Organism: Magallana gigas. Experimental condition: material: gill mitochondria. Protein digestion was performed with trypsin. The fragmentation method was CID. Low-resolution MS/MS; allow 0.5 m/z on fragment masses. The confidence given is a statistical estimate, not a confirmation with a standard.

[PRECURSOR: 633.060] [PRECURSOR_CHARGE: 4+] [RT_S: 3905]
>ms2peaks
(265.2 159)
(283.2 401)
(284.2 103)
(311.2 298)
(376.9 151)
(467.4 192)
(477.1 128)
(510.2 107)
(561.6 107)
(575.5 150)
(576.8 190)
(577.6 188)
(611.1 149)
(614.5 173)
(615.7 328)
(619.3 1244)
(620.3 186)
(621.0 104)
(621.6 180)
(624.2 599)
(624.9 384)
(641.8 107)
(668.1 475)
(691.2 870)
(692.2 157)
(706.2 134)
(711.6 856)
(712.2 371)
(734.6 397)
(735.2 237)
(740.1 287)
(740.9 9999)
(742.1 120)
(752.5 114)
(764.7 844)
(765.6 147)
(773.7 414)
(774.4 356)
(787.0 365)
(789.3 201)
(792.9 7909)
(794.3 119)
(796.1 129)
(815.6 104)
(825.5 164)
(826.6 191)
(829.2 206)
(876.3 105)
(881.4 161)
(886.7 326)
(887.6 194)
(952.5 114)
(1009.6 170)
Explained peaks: y12^2 691.2 | y13^2 +F 764.7 | y14^2 +E 829.2 | y15^2 +D 886.7 | y18^3 +MTK 711.6 | y20^3 +VS 773.7 | b4 311.2 | b12^2 624.9 | a4 283.2
Candidate peptides: {"GPGVSMTKDEFVESLAEAYQKDK": "99%"}
Matched intensity: 14%
Residues whose order the peaks leave open: G1-G3, M6-K8, E13-K23